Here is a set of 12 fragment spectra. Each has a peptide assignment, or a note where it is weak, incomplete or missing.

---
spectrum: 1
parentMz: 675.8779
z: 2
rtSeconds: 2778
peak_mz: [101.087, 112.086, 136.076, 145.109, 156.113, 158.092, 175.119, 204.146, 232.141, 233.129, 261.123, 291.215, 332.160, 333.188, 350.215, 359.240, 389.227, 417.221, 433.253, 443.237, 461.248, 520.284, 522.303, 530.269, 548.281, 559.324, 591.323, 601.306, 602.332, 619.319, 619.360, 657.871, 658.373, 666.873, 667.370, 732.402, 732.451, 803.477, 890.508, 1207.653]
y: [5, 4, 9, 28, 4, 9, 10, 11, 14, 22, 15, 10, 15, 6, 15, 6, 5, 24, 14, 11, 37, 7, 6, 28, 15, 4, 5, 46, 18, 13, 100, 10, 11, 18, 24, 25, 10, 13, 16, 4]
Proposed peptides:
1. (itraq4)-STQSAIPYALR	99%
Precursor error: -0.9 ppm
Organism: Homo sapiens
Measured neutral mass: 1349.741 Da
Residues whose order the peaks leave open: A9-L10
Assigned peaks:
* 175.12 = y1
* 359.24 = y3
* 522.30 = y4
* 619.36 = y5
* 803.48 = y7
* 890.51 = y8
* 232.14 = b1
* 333.19 = b2
* 461.25 = b3
* 548.28 = b4
* 619.32 = b5
* 732.40 = b6
* 158.09 = y1-NH3
* 602.33 = y5-NH3
* 443.24 = b3-H2O
* 530.27 = b4-H2O
* 601.31 = b5-H2O
* 204.15 = a1
* 433.25 = a3
* 520.28 = a4
* 591.32 = a5
* 666.87 = p-H2O(2+)
* 667.37 = p-NH3(2+)
* 233.13 = PY-CO internal
* 261.12 = PY internal
* 332.16 = PYA internal
* 112.09 = R-NH3 immonium
* 136.08 = Y immonium
* 145.11 = intact tag

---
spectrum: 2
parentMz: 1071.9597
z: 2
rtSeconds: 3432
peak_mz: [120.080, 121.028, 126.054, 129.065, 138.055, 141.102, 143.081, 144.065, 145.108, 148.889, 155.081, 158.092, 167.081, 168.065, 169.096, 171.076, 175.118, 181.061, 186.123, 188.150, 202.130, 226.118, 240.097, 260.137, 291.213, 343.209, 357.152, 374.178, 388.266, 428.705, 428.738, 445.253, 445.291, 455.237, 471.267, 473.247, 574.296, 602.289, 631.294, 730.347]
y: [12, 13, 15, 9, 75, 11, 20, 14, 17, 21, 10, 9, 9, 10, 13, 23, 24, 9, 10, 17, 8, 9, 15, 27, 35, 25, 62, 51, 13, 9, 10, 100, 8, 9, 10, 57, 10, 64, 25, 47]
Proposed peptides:
1. (itraq4)-N(deam)NVEQVC(cam)C(cam)SFEC(cam)QPAR	90%
2. (itraq4)-NN(deam)VEQVC(cam)C(cam)SFEC(cam)QPAR	10%
Precursor error: -0.1 ppm
Organism: Homo sapiens
Measured neutral mass: 2141.905 Da
Residues whose order the peaks leave open: V6-E11, P14-A15
Assigned peaks for the leading candidate:
* 175.12 = y1
* 343.21 = y3
* 471.27 = y4
* 631.29 = y5
* 260.14 = b1
* 374.18 = b2
* 473.25 = b3
* 602.29 = b4
* 730.35 = b5
* 158.09 = y1-NH3
* 357.15 = b2-NH3
* 455.24 = b3-H2O
* 445.25 = a3
* 574.30 = a4
* 141.10 = PA-CO internal
* 169.10 = PA internal
* 226.12 = QP internal
* 120.08 = F immonium
* 145.11 = intact tag

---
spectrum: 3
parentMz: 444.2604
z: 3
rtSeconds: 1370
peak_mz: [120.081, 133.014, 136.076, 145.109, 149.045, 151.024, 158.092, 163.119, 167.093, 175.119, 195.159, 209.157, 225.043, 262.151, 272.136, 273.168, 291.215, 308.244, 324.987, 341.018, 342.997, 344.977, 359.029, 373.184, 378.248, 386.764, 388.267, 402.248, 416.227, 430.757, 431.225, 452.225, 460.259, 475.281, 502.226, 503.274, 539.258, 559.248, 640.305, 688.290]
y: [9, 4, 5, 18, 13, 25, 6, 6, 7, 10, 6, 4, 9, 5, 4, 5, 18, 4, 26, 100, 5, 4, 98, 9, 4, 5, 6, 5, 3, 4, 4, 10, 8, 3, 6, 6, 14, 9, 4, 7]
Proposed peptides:
1. (itraq4)-K(itraq4)LLEGEE(-h2o)SR	30%
2. (itraq4)-K(itraq4)LLEGE(-h2o)ESR	10%
3. something unlisted	60%
Measured neutral mass: 1329.759 Da
Assigned peaks for the leading candidate:
* 175.12 = y1
* 262.15 = y2
* 373.18 = y3
* 502.23 = y4
* 559.25 = y5
* 688.29 = y6
* 209.16 = b1(2+)
* 386.76 = b4(2+)
* 158.09 = y1-NH3
* 378.25 = b4-NH3(2+)
* 145.11 = intact tag

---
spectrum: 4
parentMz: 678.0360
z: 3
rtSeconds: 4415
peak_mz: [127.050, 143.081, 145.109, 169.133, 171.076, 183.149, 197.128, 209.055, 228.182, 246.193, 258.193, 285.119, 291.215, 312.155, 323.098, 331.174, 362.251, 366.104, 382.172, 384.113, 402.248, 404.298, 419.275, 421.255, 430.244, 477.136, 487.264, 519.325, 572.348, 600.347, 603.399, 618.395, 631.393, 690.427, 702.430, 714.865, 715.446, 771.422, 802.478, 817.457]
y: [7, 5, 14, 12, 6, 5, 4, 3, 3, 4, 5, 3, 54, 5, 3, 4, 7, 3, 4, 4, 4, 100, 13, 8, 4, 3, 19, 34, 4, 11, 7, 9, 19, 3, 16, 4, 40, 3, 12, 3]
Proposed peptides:
1. (itraq4)-LYPIAN(deam)GNNQSPVDIK(itraq4)	95%
Precursor error: -0.9 ppm
Organism: Homo sapiens
Measured neutral mass: 2031.086 Da
Residues whose order the peaks leave open: P3-I4, G7-Q10
Assigned peaks:
* 291.22 = y1
* 404.30 = y2
* 519.33 = y3
* 618.40 = y4
* 715.45 = y5
* 802.48 = y6
* 258.19 = b1
* 421.26 = b2
* 631.39 = b4
* 702.43 = b5
* 817.46 = b6
* 603.40 = a4
* 169.13 = PV-CO internal
* 197.13 = PV internal
* 312.16 = PVD internal
* 145.11 = intact tag

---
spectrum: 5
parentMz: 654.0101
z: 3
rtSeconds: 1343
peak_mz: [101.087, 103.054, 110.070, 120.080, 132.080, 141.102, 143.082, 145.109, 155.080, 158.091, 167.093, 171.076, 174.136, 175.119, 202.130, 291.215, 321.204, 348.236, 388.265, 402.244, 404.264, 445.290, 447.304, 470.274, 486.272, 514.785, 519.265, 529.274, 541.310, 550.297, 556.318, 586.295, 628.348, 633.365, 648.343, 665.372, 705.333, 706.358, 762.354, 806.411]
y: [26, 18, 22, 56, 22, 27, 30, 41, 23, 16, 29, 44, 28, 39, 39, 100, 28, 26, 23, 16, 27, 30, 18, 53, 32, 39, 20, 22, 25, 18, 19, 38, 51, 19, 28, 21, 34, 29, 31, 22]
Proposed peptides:
1. (itraq4)-GFP(ox)GADGVAGP(ox)K(itraq4)GPAGER	70%
2. something unlisted	30%
Measured neutral mass: 1959.008 Da
Assigned peaks:
* 175.12 = y1
* 529.27 = y5
* 586.30 = y6
* 486.27 = y8(2+)
* 514.79 = y9(2+)
* 550.30 = y10(2+)
* 628.35 = y12(2+)
* 806.41 = y16(2+)
* 202.13 = b1
* 519.27 = b4
* 705.33 = b6
* 762.35 = b7
* 158.09 = y1-NH3
* 174.14 = a1
* 321.20 = a2
* 143.08 = P(ox)G-CO internal
* 155.08 = GP internal
* 171.08 = P(ox)G internal
* 120.08 = F immonium
* 145.11 = intact tag

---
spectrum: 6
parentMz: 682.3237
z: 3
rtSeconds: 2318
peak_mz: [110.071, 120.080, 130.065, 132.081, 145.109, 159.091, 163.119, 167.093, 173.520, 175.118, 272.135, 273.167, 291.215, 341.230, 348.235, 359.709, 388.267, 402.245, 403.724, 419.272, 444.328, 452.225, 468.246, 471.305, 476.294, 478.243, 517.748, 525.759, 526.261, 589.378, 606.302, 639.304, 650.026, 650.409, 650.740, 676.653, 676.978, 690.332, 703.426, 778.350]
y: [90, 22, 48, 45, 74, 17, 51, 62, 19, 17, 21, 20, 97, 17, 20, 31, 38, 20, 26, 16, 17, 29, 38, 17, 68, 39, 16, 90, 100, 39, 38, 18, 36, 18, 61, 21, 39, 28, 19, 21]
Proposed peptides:
1. (itraq4)-QC(pam)SK(itraq4)EDGGGWWYNR	40%
2. something unlisted	60%
Measured neutral mass: 2043.949 Da
Assigned peaks:
* 175.12 = y1
* 452.23 = y3
* 273.17 = b1
* 403.72 = b4(2+)
* 468.25 = b5(2+)
* 525.76 = b6(2+)
* 272.14 = y2-NH3
* 159.09 = W immonium
* 145.11 = intact tag
* 526.26 = b6(2+) M+1

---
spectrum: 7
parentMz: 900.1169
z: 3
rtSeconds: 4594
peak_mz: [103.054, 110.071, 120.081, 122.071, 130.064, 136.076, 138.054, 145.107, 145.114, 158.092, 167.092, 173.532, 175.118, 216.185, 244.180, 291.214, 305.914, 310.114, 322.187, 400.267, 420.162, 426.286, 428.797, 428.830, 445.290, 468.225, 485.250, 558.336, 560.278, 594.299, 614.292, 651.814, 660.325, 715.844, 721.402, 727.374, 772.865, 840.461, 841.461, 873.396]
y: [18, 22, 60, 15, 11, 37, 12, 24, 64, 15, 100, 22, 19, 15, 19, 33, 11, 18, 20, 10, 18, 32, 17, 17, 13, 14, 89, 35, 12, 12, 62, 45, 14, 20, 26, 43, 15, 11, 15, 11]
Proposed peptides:
1. (itraq4)-VVTNYNSAH(cam)DQNSNLLIEYFR	70%
2. something unlisted	30%
Measured neutral mass: 2697.329 Da
Assigned peaks:
* 175.12 = y1
* 322.19 = y2
* 485.25 = y3
* 614.29 = y4
* 727.37 = y5
* 840.46 = y6
* 244.18 = b1
* 558.34 = b4
* 721.40 = b5
* 594.30 = b9(2+)
* 651.81 = b10(2+)
* 715.84 = b11(2+)
* 772.87 = b12(2+)
* 873.40 = b14(2+)
* 158.09 = y1-NH3
* 468.23 = y3-NH3
* 426.29 = b3-H2O
* 216.19 = a1
* 310.11 = H(cam)D internal
* 110.07 = H immonium
* 120.08 = F immonium
* 136.08 = Y immonium

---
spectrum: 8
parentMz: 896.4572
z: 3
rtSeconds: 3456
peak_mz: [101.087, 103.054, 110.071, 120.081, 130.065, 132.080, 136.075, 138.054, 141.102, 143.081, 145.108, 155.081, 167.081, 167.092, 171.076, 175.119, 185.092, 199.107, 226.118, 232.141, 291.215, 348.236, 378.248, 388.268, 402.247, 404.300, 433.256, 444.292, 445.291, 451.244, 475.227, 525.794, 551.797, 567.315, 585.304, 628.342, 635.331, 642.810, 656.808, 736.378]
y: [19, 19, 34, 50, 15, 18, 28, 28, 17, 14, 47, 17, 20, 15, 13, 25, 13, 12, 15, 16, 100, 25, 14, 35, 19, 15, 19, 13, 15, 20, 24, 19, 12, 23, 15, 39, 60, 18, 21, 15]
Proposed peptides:
1. (itraq4)-SNELGDVGVHC(cam)VLQGLQTPSC(cam)K(itraq4) with an M+1 precursor	65%
2. something unlisted	35%
Measured neutral mass: 2686.350 Da (M+1 peak)
Assigned peaks:
* 291.22 = y1
* 451.24 = y2
* 635.33 = y4
* 736.38 = y5
* 232.14 = b1
* 475.23 = b3
* 656.81 = b11(2+)
* 110.07 = H immonium
* 145.11 = intact tag

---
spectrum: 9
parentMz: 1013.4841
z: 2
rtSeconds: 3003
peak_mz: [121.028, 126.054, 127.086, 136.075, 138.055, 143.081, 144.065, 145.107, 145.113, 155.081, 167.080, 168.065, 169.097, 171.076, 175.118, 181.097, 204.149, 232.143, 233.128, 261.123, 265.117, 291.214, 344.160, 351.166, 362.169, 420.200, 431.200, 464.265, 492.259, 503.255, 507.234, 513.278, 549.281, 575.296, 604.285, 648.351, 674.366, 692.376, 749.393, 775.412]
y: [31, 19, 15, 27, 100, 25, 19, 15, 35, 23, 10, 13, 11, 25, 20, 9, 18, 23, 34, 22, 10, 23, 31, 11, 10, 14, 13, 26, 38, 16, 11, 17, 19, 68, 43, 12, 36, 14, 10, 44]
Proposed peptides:
1. (itraq4)-SPYTVTVGQAC(cam)NPSAC(pam)R	40%
2. something unlisted	60%
Measured neutral mass: 2024.954 Da
Assigned peaks:
* 175.12 = y1
* 420.20 = y3
* 507.23 = y4
* 604.29 = y5
* 232.14 = b1
* 492.26 = b3
* 692.38 = b5
* 575.30 = b4-H2O
* 674.37 = b5-H2O
* 775.41 = b6-H2O
* 204.15 = a1
* 464.27 = a3
* 344.16 = PYT-H2O internal
* 362.17 = PYT internal
* 136.08 = Y immonium

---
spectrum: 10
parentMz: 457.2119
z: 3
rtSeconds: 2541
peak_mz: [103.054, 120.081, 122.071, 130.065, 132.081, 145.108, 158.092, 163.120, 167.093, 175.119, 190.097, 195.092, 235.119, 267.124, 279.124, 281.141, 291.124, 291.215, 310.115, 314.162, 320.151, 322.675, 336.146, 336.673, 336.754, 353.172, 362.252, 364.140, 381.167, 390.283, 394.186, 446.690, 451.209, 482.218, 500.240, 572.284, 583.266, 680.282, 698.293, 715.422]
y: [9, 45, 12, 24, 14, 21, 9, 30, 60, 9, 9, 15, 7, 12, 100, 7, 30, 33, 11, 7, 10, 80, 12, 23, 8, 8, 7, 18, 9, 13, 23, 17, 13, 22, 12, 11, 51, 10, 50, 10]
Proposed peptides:
1. (itraq4)-FWH(cam)DTC(cam)FR	90%
Precursor error: -1.2 ppm
Organism: Homo sapiens
Measured neutral mass: 1368.614 Da
Residues whose order the peaks leave open: F1-W2, C6-F7
Assigned peaks:
* 175.12 = y1
* 482.22 = y3
* 583.27 = y4
* 698.29 = y5
* 446.69 = y6(2+)
* 336.67 = b3(2+)
* 394.19 = b4(2+)
* 158.09 = y1-NH3
* 680.28 = y5-H2O
* 451.21 = p-H2O(3+)
* 120.08 = F immonium
* 145.11 = intact tag

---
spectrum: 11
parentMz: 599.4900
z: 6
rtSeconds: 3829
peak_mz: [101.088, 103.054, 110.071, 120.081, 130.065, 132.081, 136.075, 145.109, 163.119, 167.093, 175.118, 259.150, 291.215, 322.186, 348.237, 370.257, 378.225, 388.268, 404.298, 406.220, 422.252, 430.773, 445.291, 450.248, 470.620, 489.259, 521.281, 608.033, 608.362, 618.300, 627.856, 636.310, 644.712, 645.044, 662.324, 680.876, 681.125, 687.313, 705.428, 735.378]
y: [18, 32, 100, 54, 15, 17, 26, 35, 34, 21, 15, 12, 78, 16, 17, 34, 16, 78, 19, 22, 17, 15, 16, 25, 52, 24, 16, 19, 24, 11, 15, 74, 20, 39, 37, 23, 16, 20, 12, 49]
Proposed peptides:
1. (itraq4)-NFTEVHPDYGSHIQALLDK(itraq4)YNAEK(itraq4)PK(itraq4) with an M+1 precursor	85%
2. something unlisted	15%
Organism: Homo sapiens
Measured neutral mass: 3590.896 Da (M+1 peak)
Residues whose order the peaks leave open: T3-E4, H6-Q14, A15-D18, K19-N21, A22-K24
Assigned peaks:
* 291.22 = y1
* 388.27 = y2
* 430.77 = y5(2+)
* 705.43 = y8(2+)
* 470.62 = y8(3+)
* 608.03 = y12(3+)
* 259.15 = b1
* 406.22 = b2
* 636.31 = b4
* 735.38 = b5
* 370.26 = y2-H2O
* 489.26 = b3-H2O
* 618.30 = b4-H2O
* 687.31 = b11-H2O(2+)
* 378.23 = a2
* 450.25 = HIQA internal
* 110.07 = H immonium
* 120.08 = F immonium
* 136.08 = Y immonium
* 145.11 = intact tag
* 608.36 = y12(3+) M+1

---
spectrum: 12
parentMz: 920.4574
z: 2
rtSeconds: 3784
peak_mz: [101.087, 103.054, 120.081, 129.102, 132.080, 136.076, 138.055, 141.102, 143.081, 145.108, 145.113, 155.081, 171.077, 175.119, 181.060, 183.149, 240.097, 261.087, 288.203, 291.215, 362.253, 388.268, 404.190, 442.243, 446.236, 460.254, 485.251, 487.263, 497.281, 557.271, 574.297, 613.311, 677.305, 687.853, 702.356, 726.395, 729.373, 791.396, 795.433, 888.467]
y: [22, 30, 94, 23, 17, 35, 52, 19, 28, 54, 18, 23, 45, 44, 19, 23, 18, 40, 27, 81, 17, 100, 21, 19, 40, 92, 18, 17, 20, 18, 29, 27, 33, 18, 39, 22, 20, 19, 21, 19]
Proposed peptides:
1. (itraq4)-QM(ox)EQISQ(deam)FLQAAER	25%
2. (itraq4)-QM(ox)EQISQFLQAAER with an M+1 precursor	20%
3. something unlisted	55%
Measured neutral mass: 1838.900 Da
Assigned peaks for the leading candidate:
* 175.12 = y1
* 446.24 = y4
* 574.30 = y5
* 677.31 = b4
* 557.27 = y5-NH3
* 702.36 = y12-NH3(2+)
* 485.25 = b3-CH4SO
* 613.31 = b4-CH4SO
* 726.40 = b5-CH4SO
* 460.25 = FLQA internal
* 120.08 = F immonium
* 145.11 = intact tag

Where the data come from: The sample comes from Homo sapiens. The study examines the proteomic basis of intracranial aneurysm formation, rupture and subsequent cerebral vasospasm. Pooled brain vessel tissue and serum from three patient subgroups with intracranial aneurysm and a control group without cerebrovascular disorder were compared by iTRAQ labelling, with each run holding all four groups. Sample conditions: material: brain vessel tissue; groups in itraq mix: control and three intracranial aneurysm subgroups (pooled). Protease for the digest: trypsin. MS/MS on LTQ Orbitrap, fragmentation by HCD.